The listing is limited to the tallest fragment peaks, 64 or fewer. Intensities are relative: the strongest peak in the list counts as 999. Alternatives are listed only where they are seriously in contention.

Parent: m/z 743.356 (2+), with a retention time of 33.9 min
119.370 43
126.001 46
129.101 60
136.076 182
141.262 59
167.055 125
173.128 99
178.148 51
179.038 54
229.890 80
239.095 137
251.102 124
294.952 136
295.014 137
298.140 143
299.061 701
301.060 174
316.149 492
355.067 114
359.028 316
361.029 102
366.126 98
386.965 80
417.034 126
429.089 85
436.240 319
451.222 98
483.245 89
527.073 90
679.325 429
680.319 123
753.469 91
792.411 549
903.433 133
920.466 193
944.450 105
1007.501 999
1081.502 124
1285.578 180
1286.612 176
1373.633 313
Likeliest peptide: LSDYSQLNESTTK
Assignment confidence: 99%
Lower-ranked matches: none in contention
Calculated monoisotopic mass: 1484.6995 Da | Intensity explained: 48% | Protein match: F-box only protein 34 (FBXO34, Q9NWN3) | Precursor neutral mass: 1484.697 Da
What each peak is:
129.101 y(1)-H2O
136.076 immonium Y
173.128 a(2)
251.102 internal YS
298.140 b(3)-H2O
316.149 b(3)
436.240 y(4)
679.325 y(6)
792.411 y(7)
920.466 y(8)
1007.501 y(9)
1285.578 y(11)

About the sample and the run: The sample comes from Homo sapiens. Fragmentation | HCD.